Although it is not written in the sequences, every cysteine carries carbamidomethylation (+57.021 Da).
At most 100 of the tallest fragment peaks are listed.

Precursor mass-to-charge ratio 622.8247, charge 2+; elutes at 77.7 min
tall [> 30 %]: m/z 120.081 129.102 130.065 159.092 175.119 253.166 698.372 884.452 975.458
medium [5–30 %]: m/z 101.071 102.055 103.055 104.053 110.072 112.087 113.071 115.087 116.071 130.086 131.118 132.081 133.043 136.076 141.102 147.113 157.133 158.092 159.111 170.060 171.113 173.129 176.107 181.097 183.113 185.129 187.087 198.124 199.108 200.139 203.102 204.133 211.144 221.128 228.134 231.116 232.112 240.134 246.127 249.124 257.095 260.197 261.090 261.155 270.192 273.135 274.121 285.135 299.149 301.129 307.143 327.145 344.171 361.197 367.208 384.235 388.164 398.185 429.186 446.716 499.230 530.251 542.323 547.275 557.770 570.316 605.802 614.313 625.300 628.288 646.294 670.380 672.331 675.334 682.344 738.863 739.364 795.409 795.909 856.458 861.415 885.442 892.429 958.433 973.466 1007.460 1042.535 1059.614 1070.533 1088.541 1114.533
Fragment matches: y1 +R at 175.119 | y2 +W at 361.197 | y3 +W at 547.275 | y4 +Q at 675.334 | y5 +W at 861.415 | y6 +N at 975.458 | b2 +LR at 270.192 | b3 +N at 384.235 | b4 +W at 570.316 | b5 +Q at 698.372 | b6 +W at 884.452 | b7 +W at 1070.533 | y1-NH3 at 158.092 | y2-NH3 at 344.171 | y3-NH3 at 530.251 | y6-NH3 at 958.433 | y7-NH3 at 1114.533 | y7-NH3^2 at 557.770 | b2-NH3 at 253.166 | b3-NH3 at 367.208 | a4 at 542.323 | a5 at 670.380 | a6 at 856.458 | a7 at 1042.535 | precursor-NH3^2 at 614.313 | int NWQ at 429.186 | Q immonium at 101.071 | R-NH3 immonium at 112.087 | W immonium at 159.092
Candidates, best first:
#1 LRNWQWWR (99%)
Monoisotopic mass: 1243.6363 Da
Error: -1.2 ppm
Share of listed intensity explained: 46%
Bond coverage: 6 of 7
Precursor neutral mass: 1243.635 Da

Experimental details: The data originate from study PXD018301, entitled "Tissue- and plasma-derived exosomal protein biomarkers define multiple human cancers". Species in the dataset: Homo sapiens and Mus musculus. Recorded for this sample: strain: Pan02 (pancreatic cancer cell line); material: exosomes from cell culture supernatant; extract: sequential ultracentrifugation, tryptic digest. Enzymatic digestion was performed using trypsin. Fragmentation was carried out by HCD.